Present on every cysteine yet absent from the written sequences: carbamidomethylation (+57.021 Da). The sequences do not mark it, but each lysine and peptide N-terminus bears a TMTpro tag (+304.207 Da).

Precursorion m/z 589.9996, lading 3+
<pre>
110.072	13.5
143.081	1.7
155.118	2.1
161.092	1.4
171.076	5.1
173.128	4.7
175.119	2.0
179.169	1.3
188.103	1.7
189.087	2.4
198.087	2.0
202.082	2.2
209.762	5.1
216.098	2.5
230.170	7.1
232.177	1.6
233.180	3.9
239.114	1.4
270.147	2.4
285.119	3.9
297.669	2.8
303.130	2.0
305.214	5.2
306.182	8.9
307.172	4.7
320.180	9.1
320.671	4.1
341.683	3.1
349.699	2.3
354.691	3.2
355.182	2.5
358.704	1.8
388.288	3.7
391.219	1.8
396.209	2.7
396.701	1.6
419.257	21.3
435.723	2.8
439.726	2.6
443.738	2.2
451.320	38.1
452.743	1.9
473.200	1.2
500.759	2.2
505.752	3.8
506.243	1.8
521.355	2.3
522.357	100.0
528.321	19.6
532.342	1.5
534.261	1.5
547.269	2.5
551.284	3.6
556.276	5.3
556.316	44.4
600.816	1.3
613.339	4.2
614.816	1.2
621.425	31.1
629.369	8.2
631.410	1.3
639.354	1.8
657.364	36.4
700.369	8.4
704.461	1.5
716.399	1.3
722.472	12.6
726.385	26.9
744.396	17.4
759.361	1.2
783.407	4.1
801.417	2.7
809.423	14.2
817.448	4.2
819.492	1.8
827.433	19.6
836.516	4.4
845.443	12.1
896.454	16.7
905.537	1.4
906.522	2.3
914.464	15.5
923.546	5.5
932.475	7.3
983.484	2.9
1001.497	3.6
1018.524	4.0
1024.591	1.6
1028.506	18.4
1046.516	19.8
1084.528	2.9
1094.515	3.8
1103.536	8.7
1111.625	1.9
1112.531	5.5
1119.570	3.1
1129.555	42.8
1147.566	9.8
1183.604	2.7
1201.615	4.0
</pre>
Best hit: NHTSTSNTVAK 99%
PTMs: only the fixed ones
Chemical formula: C62[13C]14H128N18[15N]4O25
Bond coverage: 10 of 10
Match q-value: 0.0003
Protein match: Caveolae-associated protein 2 (CAVIN2, A0A9F2N561)
Location: 105-115
Taxon: Python bivittatus
Neutral mass: 1766.977 Da
Residues the ladder does not order: none
Peak annotations: {"451.32": "y1", "522.36": "y2", "621.43": "y3", "722.47": "y4", "836.52": "y5", "923.55": "y6", "1024.59": "y7", "1111.63": "y8", "419.26": "b1", "556.32": "b2", "657.36": "b3", "744.40": "b4", "845.44": "b5", "932.48": "b6", "1046.52": "b7", "1147.57": "b8", "704.46": "y4-H2O", "819.49": "y5-NH3", "905.54": "y6-H2O", "906.52": "y6-NH3", "270.15": "b2-NH3 2+", "639.35": "b3-H2O", "320.18": "b3-H2O 2+", "320.67": "b3-NH3 2+", "726.39": "b4-H2O", "827.43": "b5-H2O", "914.46": "b6-H2O", "1028.51": "b7-H2O", "1129.56": "b8-H2O", "614.82": "b9-H2O 2+", "528.32": "a2", "629.37": "a3", "716.40": "a4", "817.45": "a5", "1018.52": "a7", "1119.57": "a8", "161.09": "int(TS-CO)", "171.08": "int(TS-H2O)", "188.10": "int(NT-CO)", "189.09": "int(TS)", "198.09": "int(NT-H2O)", "202.08": "int(SN)", "216.10": "int(NT)", "239.11": "int(HT)", "285.12": "int(TSN-H2O)", "303.13": "int(TSN)", "110.07": "immonium H", "305.21": "tag ion"}

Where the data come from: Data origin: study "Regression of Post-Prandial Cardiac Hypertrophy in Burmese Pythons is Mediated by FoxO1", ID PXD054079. Sample origin: Python bivittatus. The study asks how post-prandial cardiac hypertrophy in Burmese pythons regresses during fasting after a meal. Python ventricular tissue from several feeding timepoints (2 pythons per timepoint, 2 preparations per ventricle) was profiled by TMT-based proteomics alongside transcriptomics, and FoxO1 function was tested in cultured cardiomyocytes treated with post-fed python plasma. Sample conditions: material: heart ventricle tissue; mixed: pooled feeding timepoints (TMT multiplex). enzyme=trypsin. Instrument of acquisition: Q Exactive HF-X. Charge deconvolution was applied to those fragments whose charge was readable.